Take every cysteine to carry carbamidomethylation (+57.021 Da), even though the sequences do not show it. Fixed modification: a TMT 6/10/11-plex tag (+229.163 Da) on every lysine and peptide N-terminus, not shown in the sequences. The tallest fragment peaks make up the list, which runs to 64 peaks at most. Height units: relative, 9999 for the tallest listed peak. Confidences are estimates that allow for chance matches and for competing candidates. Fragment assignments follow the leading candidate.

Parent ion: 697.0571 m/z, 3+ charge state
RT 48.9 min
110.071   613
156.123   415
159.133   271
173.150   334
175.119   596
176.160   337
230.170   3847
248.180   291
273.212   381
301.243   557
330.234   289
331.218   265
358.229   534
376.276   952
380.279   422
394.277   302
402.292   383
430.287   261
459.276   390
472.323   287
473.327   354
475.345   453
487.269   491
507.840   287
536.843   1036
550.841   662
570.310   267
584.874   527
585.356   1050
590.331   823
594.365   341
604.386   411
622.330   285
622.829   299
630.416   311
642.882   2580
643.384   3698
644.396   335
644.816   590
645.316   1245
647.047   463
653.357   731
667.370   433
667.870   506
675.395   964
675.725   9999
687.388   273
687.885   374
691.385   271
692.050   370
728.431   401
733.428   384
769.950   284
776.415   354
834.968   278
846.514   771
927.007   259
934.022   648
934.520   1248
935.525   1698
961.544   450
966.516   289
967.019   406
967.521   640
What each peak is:
m/z 376.28: y1 +K
m/z 475.35: y2 +V
m/z 604.39: y3 +E
m/z 733.43: y4 +E
m/z 846.51: y5 +L
m/z 961.54: y6 +D
m/z 728.43: y8++ +HK
m/z 358.23: b1 +Q
m/z 487.27: b2 +E
m/z 622.33: b6++
m/z 570.31: b3-CH4SO
m/z 330.23: a1
m/z 459.28: a2
m/z 675.73: p-CH4SO+++
m/z 691.39: p-NH3+++
m/z 110.07: imm. H
m/z 230.17: cleaved tag
m/z 622.83: b6++ isotope
Candidate: QEM[Oxidation]HKDLEEVK
Estimated probability: 90%
PTMs: oxidation on M3 | Elemental formula: C82[13C]12H156N19[15N]3O28S | Calculated monoisotopic mass: 2088.1494 Da | Precursor mass error: +0.0 ppm | Cleavages seen: 9 of 10 | Residues the ladder does not order: H4-K5

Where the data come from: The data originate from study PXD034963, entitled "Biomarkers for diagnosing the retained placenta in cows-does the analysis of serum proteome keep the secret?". The material is from Bos taurus. The study asked whether the serum proteome of dairy cows reveals biomarkers of retained placenta. Serum collected 12-24 h after calving from 9 cows with retained placenta and 6 with physiologic puerperium was compared by TMT-labelled LC-MS/MS, with each run holding five samples plus a pooled internal standard. Experimental condition: material: serum; time: 12-24 h after calving; mixed groups: retained placenta and physiologic puerperium samples plus pooled internal standard. Protease used: trypsin. The data come from Q Exactive.